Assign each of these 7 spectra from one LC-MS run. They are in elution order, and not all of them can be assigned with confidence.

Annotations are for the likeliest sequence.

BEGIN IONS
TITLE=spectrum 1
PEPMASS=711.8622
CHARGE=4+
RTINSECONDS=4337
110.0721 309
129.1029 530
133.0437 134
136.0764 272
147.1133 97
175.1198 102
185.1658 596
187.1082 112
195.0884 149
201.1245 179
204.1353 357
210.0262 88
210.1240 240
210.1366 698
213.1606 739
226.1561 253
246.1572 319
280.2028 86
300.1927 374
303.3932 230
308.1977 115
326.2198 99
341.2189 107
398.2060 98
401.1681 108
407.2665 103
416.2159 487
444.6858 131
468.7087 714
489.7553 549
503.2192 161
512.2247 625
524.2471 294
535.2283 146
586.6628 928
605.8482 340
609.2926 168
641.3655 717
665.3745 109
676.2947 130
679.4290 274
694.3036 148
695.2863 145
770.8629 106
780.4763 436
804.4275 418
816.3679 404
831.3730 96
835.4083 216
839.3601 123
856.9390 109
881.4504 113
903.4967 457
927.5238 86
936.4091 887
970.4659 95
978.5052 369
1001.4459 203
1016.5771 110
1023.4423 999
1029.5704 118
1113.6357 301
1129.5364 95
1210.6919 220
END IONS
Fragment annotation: 147.1133 (y1 +K) | 204.1353 (y2 +G) | 416.2159 (y4 +PD) | 641.3655 (y6 +PK) | 804.4275 (y7 +Y) | 903.4967 (y8 +V) | 1016.5771 (y9 +I) | 1113.6357 (y10 +P) | 1210.6919 (y11 +P) | 605.8482 (y11 2+) | 856.9390 (y16 2+) | 195.0884 (b2 +HG) | 535.2283 (b5 +PQD) | 401.1681 (b7 2+ +HE) | 444.6858 (b8 2+ +S) | 1001.4459 (b9 +L) | 1129.5364 (b10 +K) | 816.3679 (b15 2+) | 129.1029 (y1-H2O) | 187.1082 (y2-NH3) | 398.2060 (y4-H2O) | 308.1977 (int(PPI)) | 407.2665 (int(PPIV)) | 110.0721 (imm. H) | 133.0437 (imm. C(cam)) | 136.0764 (imm. Y)
First choice: HGPQDHESLKPASSC(cam)PPIVYPKPDGK selected as M+3 [very strong]
Modifications: carbamidomethylation on C15 | Formula: C125H193N35O39S | Matched intensity: 35%

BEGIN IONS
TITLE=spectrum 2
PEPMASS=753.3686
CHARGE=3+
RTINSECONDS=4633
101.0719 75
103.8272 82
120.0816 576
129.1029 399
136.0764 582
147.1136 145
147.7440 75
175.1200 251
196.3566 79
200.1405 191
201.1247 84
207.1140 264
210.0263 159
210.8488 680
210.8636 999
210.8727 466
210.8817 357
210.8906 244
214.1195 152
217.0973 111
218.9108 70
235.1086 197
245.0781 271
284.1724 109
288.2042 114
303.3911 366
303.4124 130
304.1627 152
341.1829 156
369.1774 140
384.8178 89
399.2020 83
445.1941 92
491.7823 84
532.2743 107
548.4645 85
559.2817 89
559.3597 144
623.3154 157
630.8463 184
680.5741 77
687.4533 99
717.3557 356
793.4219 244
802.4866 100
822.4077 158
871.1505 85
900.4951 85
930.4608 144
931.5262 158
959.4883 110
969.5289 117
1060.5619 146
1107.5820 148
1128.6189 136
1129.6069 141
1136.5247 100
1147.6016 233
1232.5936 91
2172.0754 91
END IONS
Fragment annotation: 175.1200 (y1 +R) | 304.1627 (y2 +E) | 532.2743 (y4 +VE) | 717.3557 (y6 +GQ) | 959.4883 (y8 +NK) | 1232.5936 (y11 +TGD) | 930.4608 (y17 2+) | 235.1086 (b2 +FS) | 217.0973 (b2-H2O) | 207.1140 (a2) | 101.0719 (imm. Q) | 120.0816 (imm. F) | 136.0764 (imm. Y)
First choice: FSYGVDDKLTGDNKGQVEER selected as M+1 [strong]
Modifications: none | Formula: C96H149N27O36 | Matched intensity: 26%

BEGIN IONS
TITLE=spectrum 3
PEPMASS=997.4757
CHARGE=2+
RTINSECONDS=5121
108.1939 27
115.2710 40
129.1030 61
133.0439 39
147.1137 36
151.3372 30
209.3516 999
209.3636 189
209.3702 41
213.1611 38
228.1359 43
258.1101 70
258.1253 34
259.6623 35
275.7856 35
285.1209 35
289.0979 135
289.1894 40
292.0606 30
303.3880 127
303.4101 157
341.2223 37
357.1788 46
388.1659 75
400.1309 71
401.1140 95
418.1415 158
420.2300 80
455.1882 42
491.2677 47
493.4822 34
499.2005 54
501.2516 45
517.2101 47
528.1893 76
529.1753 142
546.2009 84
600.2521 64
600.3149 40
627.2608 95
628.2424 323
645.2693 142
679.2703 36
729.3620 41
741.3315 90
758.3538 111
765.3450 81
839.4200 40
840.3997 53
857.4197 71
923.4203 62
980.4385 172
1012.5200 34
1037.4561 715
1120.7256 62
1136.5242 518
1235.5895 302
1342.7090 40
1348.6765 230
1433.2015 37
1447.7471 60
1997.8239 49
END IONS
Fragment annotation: 147.1137 (y1 +K) | 289.1894 (y3 +AA) | 420.2300 (y4 +M) | 491.2677 (y5 +A) | 765.3450 (y8 +GGC(cam)) | 923.4203 (y10 +GT) | 980.4385 (y11 +G) | 1037.4561 (y12 +G) | 1136.5242 (y13 +V) | 1235.5895 (y14 +V) | 1348.6765 (y15 +L) | 1447.7471 (y16 +V) | 258.1101 (b2 +QE) | 418.1415 (b3 +C(cam)) | 546.2009 (b4 +Q) | 645.2693 (b5 +V) | 758.3538 (b6 +L) | 857.4197 (b7 +V) | 129.1030 (y1-H2O) | 400.1309 (b3-H2O) | 401.1140 (b3-NH3) | 528.1893 (b4-H2O) | 529.1753 (b4-NH3) | 627.2608 (b5-H2O) | 628.2424 (b5-NH3) | 741.3315 (b6-NH3) | 839.4200 (b7-H2O) | 840.3997 (b7-NH3) | 213.1611 (int(VL)) | 228.1359 (int(QV)) | 289.0979 (int(C(cam)Q)) | 341.2223 (int(QVL)) | 388.1659 (int(C(cam)QV)) | 501.2516 (int(C(cam)QVL)) | 517.2101 (int(EC(cam)QV)) | 133.0439 (imm. C(cam))
First choice: QEC(cam)QVLVVGGGTGGC(cam)AMAAK selected as M+1 [very strong]
Modifications: carbamidomethylation on C3 and carbamidomethylation on C15 | Formula: C80H137N25O28S3 | Matched intensity: 66%

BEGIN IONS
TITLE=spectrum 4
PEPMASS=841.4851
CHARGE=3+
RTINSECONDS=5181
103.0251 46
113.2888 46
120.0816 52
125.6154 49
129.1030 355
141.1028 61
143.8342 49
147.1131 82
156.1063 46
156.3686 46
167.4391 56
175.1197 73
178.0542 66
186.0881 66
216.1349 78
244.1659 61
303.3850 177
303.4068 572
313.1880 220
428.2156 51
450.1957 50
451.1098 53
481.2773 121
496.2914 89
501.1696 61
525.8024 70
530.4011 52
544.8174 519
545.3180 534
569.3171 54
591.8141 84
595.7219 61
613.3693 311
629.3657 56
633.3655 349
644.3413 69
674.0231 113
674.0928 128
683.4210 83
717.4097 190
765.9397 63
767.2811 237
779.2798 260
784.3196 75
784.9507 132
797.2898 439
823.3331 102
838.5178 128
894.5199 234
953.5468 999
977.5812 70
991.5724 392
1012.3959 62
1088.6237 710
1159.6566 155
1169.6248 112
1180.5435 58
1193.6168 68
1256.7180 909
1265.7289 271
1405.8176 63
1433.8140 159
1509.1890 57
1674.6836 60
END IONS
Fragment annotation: 175.1197 (y1 +R) | 683.4210 (y6) | 894.5199 (y8 +PN) | 991.5724 (y9 +P) | 496.2914 (y9 2+) | 1088.6237 (y10 +P) | 544.8174 (y10 2+) | 1159.6566 (y11 +A) | 1256.7180 (y12 +P) | 784.9507 (y15 2+ +PSK) | 613.3693 (b5) | 838.5178 (b7 +PK) | 953.5468 (b8 +D) | 525.8024 (b9 2+ +P) | 569.3171 (b10 2+ +S) | 1265.7289 (b11 +K) | 633.3655 (b11 2+) | 1433.8140 (b13 +PA) | 717.4097 (b13 2+) | 765.9397 (b14 2+ +P) | 1405.8176 (a13) | 216.1349 (int(SK)) | 313.1880 (int(PSK)) | 428.2156 (int(KDPS)) | 481.2773 (int(PSKPA)) | 545.3180 (y10 2+ isotope)
First choice: LRITEPKDPSKPAPPPNPAQVLR selected as M+1 [very strong]
Modifications: none | Formula: C113H189N33O32 | Matched intensity: 63%

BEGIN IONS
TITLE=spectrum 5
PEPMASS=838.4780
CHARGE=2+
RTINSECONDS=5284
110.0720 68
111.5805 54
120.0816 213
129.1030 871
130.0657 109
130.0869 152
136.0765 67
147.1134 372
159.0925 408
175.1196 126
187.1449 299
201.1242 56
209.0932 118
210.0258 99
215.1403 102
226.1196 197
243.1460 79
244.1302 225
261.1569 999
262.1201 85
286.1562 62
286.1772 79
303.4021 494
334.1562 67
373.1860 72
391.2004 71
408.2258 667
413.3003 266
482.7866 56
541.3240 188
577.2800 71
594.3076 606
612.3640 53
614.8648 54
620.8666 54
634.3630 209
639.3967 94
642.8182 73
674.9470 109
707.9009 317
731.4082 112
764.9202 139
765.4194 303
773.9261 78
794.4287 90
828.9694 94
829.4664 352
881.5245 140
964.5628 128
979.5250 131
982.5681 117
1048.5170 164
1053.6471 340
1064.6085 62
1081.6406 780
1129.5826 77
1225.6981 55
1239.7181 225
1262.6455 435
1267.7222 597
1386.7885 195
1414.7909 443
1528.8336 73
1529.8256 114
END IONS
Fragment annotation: 147.1134 (y1 +K) | 261.1569 (y2 +N) | 408.2258 (y3 +F) | 594.3076 (y4 +W) | 794.4287 (y6 +TV) | 1262.6455 (y10) | 773.9261 (y12 2+ +KR) | 413.3003 (b3 +KKR) | 639.3967 (b5 +PE) | 881.5245 (b7 +LE) | 982.5681 (b8 +T) | 1081.6406 (b9 +V) | 541.3240 (b9 2+) | 1267.7222 (b10 +W) | 634.3630 (b10 2+) | 1414.7909 (b11 +F) | 707.9009 (b11 2+) | 1528.8336 (b12 +N) | 764.9202 (b12 2+) | 129.1030 (y1-H2O) | 130.0869 (y1-NH3) | 243.1460 (y2-H2O) | 244.1302 (y2-NH3) | 391.2004 (y3-NH3) | 577.2800 (y4-NH3) | 1529.8256 (y12-NH3) | 765.4194 (y12-NH3 2+) | 964.5628 (b8-H2O) | 482.7866 (b8-H2O 2+) | 1064.6085 (b9-NH3) | 1053.6471 (a9) | 1239.7181 (a10) | 1386.7885 (a11) | 828.9694 (p-H2O 2+) | 829.4664 (p-NH3 2+) | 201.1242 (int(TV)) | 262.1201 (int(FN)) | 286.1562 (int(VW)) | 334.1562 (int(WF)) | 120.0816 (imm. F) | 159.0925 (imm. W)
First choice: KKRPELETVWFNK selected as M+1 [very strong]
Modifications: none | Formula: C78H123N21O20 | Matched intensity: 80%

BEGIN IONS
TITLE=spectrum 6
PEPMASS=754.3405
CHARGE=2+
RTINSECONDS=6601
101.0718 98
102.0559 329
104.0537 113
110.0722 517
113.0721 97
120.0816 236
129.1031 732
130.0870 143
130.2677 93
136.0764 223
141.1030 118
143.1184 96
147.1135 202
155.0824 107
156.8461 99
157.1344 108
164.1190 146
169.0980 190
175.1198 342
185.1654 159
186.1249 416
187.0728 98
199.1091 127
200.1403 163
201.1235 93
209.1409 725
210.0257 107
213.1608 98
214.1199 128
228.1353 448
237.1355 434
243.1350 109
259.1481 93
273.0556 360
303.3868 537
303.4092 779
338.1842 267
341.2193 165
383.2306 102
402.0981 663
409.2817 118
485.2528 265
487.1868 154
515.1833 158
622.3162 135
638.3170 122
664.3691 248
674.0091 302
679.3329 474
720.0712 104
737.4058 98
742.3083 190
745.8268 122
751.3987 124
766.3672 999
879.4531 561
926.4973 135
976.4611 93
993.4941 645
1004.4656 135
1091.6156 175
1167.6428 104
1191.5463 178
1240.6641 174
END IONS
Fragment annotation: 175.1198 (y1 +R) | 338.1842 (y2 +Y) | 485.2528 (y3 +F) | 622.3162 (y4 +H) | 679.3329 (y5 +G) | 766.3672 (y6 +S) | 879.4531 (y7 +L) | 993.4941 (y8 +N) | 273.0556 (b2 +C(pyrocam)E) | 402.0981 (b3 +E) | 515.1833 (b4 +L) | 742.3083 (b6 +NL) | 976.4611 (y8-NH3) | 487.1868 (a4) | 745.8268 (p-NH3 2+) | 341.2193 (int(LNL)) | 102.0559 (imm. E) | 110.0722 (imm. H) | 120.0816 (imm. F) | 136.0764 (imm. Y)
First choice: C(pyrocam)EELNLSGHFYR [moderate]

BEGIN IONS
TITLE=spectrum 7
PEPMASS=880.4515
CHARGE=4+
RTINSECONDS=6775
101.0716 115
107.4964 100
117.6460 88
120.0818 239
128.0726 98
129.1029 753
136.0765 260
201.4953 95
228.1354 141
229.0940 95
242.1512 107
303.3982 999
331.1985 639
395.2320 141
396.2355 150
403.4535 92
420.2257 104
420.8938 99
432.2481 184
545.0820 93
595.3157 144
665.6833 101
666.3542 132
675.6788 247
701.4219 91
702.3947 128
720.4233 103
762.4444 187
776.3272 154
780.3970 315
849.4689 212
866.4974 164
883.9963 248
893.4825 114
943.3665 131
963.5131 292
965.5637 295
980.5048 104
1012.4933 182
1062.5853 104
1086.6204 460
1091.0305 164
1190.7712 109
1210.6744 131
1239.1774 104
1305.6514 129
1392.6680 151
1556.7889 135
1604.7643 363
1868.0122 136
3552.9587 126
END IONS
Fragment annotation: 331.1985 (y3 +PSK) | 432.2481 (y4 +T) | 595.3157 (y5 +Y) | 666.3542 (y6 +A) | 780.3970 (y7 +N) | 893.4825 (y8 +L) | 980.5048 (y9 +S) | 1392.6680 (y13) | 1604.7643 (y15 +PD) | 1012.4933 (y19 2+) | 228.1354 (b2 +QV) | 866.4974 (b8) | 965.5637 (b9 +V) | 129.1029 (y1-H2O) | 701.4219 (b7-H2O) | 702.3947 (b7-NH3) | 849.4689 (b8-NH3) | 1062.5853 (b10-NH3) | 101.0716 (a1) | 420.2257 (int(AGYK)) | 120.0818 (imm. F) | 136.0765 (imm. Y)
First choice: QVAGHLIFVNSTAGVAGYKPDPADESLNAYTPSK selected as M+1 [strong]
Modifications: none | Formula: C157H241N41O51 | Matched intensity: 49%

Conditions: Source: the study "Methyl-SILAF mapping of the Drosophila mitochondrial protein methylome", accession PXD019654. The sample derives from Drosophila melanogaster. For digestion, trypsin was used. Method used for fragmentation: HCD.